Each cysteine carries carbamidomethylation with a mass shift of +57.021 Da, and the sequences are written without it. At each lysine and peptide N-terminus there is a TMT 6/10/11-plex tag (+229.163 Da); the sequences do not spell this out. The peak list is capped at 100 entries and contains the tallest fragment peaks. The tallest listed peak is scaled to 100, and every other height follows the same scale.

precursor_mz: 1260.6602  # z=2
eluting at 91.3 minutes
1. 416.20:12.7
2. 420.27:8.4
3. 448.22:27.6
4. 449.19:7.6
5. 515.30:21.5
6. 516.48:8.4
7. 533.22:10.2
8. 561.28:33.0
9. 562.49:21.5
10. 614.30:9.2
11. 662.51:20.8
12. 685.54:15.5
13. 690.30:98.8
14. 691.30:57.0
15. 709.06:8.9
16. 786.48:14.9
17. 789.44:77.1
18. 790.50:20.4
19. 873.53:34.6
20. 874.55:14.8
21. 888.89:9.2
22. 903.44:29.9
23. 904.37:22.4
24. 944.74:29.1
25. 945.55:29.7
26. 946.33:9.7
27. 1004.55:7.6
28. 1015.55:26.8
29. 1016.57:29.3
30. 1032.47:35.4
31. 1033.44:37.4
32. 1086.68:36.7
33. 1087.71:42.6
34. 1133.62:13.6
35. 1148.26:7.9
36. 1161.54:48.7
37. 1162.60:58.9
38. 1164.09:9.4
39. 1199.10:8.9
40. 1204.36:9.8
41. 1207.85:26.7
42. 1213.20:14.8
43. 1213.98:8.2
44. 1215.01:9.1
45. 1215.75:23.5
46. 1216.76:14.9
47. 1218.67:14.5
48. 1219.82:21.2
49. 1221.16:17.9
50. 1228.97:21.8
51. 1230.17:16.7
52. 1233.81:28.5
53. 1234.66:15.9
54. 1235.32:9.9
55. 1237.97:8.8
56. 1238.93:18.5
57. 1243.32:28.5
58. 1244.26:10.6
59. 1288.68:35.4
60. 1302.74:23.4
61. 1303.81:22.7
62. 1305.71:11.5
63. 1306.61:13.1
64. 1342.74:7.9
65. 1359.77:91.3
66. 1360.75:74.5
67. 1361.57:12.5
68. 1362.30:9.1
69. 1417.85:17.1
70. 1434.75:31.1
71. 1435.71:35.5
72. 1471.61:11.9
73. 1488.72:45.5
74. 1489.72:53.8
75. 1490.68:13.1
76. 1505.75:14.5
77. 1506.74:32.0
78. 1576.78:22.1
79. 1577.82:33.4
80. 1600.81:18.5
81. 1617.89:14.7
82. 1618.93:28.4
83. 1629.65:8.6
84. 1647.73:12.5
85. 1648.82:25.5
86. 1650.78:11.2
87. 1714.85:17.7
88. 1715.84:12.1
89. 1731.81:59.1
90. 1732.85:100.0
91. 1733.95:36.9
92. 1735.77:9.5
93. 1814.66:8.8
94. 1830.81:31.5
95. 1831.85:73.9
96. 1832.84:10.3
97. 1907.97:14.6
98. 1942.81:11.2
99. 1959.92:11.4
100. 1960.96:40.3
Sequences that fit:
#1 AFLEVNEEGSEAAASTAVVIAGR (0.99)
Chemical formula: C106[13C]4H179N28[15N]O38 | Backbone bonds with an ion: 18 of 22 | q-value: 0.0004 | Species: Homo sapiens | Neutral mass: 2519.306 Da
Marked peaks: 416.20 = y4, 420.27 = a2, 448.22 = b2, 449.19 = b2 M+1, 515.30 = y5, 516.48 = y5 M+1, 561.28 = b3, 614.30 = y6, 685.54 = y7, 690.30 = b4, 691.30 = b4 M+1, 786.48 = y8, 789.44 = b5, 790.50 = b5 M+1, 873.53 = y9, 874.55 = y9 M+1, 903.44 = b6, 1004.55 = a7, 1015.55 = y11, 1032.47 = b7, 1086.68 = y12, 1133.62 = a8, 1161.54 = b8, 1215.75 = y13, 1216.76 = y13 M+1, 1218.67 = b9, 1302.74 = y14, 1303.81 = y14 M+1, 1305.71 = b10, 1342.74 = y15-NH3, 1359.77 = y15, 1360.75 = y15 M+1, 1434.75 = b11, 1488.72 = y16, 1505.75 = b12, 1576.78 = b13, 1617.89 = y17, 1647.73 = b14, 1731.81 = y18, 1830.81 = y19, 1959.92 = y20

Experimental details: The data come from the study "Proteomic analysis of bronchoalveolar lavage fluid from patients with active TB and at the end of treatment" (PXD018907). The sample analysed here came from Homo sapiens. Conditions of this sample: material: bronchoalveolar lavage fluid supernatant; mixed groups: active TB pretreatment and end of treatment in one TMT set; extract: albumin and IgG depleted, C18 StageTip fractionated peptides; fraction: fraction 5. The proteins were cleaved with trypsin. These are CID spectra acquired on Orbitrap Fusion Lumos. Expect fragment mass errors of up to 0.5 m/z.